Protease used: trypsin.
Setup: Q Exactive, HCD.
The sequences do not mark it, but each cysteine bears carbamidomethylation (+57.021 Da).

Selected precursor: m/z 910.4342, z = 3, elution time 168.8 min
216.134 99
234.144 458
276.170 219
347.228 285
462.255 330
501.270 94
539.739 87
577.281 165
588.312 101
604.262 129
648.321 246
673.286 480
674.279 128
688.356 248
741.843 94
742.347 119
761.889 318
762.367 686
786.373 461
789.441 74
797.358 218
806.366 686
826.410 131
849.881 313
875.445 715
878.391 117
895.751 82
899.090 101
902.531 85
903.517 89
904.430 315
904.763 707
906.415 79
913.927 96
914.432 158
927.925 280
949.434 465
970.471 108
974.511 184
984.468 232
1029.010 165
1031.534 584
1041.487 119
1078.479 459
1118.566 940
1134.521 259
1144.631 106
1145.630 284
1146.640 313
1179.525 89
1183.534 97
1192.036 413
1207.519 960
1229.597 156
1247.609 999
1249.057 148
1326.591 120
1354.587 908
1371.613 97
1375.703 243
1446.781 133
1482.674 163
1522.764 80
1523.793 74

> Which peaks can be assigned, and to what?
y2 at 234.144, y3 at 347.228, y4 at 462.255, y5 at 577.281, y6 at 648.321, y7 at 762.367, y8 at 875.445, y9 at 974.511, y10 at 1031.534, y11 at 1118.566, y12 at 1247.609, y13 at 1375.703, y13++ at 688.356, y14 at 1522.764, y14++ at 761.889, y15++ at 826.410, y18++ at 1029.010, b6 at 673.286, b7 at 786.373, b8 at 949.434, b9 at 1078.479, b9++ at 539.739, b10 at 1207.519, b10++ at 604.262, b11 at 1354.587, b12 at 1482.674, b12++ at 741.843, b13++ at 806.366, b14++ at 849.881, b15++ at 878.391, b16++ at 927.925, b17++ at 984.468, b18++ at 1041.487, b20++ at 1134.521, b21++ at 1192.036, y2-H2O at 216.134, y12-H2O at 1229.597, b13-H2O++ at 797.358, a10 at 1179.525, a11 at 1326.591, precursor-H2O+++ at 904.430, precursor-NH3+++ at 904.763, int. FK at 276.170, b12++ 13C at 742.347

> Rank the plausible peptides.
TREGNDLYEEFKESGVINADDLSK (prob. 0.99)

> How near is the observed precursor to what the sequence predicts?
The theoretical m/z is 910.4349, which gives an error of -0.7 ppm.

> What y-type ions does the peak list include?
y2, y3, y4, y5, y6, y7, y8, y9, y10, y11, y12, y13, y14, y15 and y18.

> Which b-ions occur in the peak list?
b6, b7, b8, b9, b10, b11, b12, b13, b14, b15, b16, b17, b18, b20 and b21.